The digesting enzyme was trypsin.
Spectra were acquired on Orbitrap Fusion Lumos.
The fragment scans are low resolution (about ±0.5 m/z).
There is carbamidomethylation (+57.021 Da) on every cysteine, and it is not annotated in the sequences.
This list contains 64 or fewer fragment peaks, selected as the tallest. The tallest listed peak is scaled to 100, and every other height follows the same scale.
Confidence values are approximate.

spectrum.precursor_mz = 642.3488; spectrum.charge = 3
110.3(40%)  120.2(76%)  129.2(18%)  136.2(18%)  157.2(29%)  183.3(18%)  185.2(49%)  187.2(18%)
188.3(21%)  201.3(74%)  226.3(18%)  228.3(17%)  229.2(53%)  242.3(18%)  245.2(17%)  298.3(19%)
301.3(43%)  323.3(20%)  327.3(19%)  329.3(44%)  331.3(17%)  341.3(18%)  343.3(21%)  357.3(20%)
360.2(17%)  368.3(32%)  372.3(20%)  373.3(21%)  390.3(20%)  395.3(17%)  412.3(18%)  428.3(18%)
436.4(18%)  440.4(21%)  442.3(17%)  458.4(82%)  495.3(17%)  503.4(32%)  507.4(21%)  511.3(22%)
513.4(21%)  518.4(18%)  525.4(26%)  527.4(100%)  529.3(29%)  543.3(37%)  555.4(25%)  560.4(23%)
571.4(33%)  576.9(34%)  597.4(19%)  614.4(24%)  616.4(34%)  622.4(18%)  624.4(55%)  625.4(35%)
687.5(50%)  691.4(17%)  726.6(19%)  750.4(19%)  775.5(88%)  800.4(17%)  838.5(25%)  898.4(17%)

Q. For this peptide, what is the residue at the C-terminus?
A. K, lysine.

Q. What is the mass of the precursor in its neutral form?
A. 1924.025 Da [(m/z − 1.00728) × 3].

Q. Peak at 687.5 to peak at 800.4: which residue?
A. Subtraction gives 112.9, which matches the residue mass of leucine or isoleucine (L/I) (113.1).

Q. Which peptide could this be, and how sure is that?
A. DLFPPQIADQLALLQDK (99%)

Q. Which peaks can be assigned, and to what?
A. 775.5 is y14^2+; 120.2 is immonium F; 201.3 is a2; 229.2 is b2; 687.5 is y6; 616.4 is y5; 503.4 is y4; 614.4 is y11^2+; 373.3 is y3-17; 390.3 is y3; 372.3 is y3-18; 129.2 is y1-18; 800.4 is y7; 245.2 is y2-17

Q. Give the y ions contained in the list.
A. y3, y4, y5, y6, y7, y11 and y14.